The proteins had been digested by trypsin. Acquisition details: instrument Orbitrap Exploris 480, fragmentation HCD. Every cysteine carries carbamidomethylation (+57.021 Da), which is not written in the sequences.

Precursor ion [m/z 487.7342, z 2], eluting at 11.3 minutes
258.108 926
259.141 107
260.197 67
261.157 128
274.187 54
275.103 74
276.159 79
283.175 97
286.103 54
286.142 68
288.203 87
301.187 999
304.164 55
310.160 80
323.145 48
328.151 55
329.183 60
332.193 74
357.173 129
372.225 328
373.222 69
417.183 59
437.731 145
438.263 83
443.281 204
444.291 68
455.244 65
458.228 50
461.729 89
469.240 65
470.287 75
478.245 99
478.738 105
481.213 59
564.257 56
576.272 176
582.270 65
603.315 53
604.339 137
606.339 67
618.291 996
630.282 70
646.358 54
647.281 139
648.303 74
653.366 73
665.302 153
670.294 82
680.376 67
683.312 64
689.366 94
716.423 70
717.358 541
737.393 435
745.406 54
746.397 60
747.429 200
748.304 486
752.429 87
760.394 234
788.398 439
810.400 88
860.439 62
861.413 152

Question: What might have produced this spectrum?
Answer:
* DAAVMDAPGK, 0.99

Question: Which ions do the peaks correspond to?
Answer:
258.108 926 b3
259.141 107 n/a
260.197 67 n/a
261.157 128 n/a
274.187 54 n/a
275.103 74 n/a
276.159 79 n/a
283.175 97 y3-H2O
286.103 54 n/a
286.142 68 n/a
288.203 87 n/a
301.187 999 y3
304.164 55 n/a
310.160 80 n/a
323.145 48 n/a
328.151 55 n/a
329.183 60 a4
332.193 74 n/a
357.173 129 b4
372.225 328 y4
373.222 69 n/a
417.183 59 internal AVMD
437.731 145 n/a
438.263 83 n/a
443.281 204 n/a
444.291 68 n/a
455.244 65 n/a
458.228 50 n/a
461.729 89 n/a
469.240 65 y5-H2O
470.287 75 n/a
478.245 99 n/a
478.738 105 n/a
481.213 59 n/a
564.257 56 n/a
576.272 176 n/a
582.270 65 n/a
603.315 53 n/a
604.339 137 n/a
606.339 67 n/a
618.291 996 y6
630.282 70 n/a
646.358 54 n/a
647.281 139 n/a
648.303 74 n/a
653.366 73 n/a
665.302 153 n/a
670.294 82 n/a
680.376 67 n/a
683.312 64 n/a
689.366 94 n/a
716.423 70 n/a
717.358 541 y7
737.393 435 n/a
745.406 54 n/a
746.397 60 n/a
747.429 200 n/a
748.304 486 n/a
752.429 87 n/a
760.394 234 n/a
788.398 439 y8
810.400 88 n/a
860.439 62 n/a
861.413 152 n/a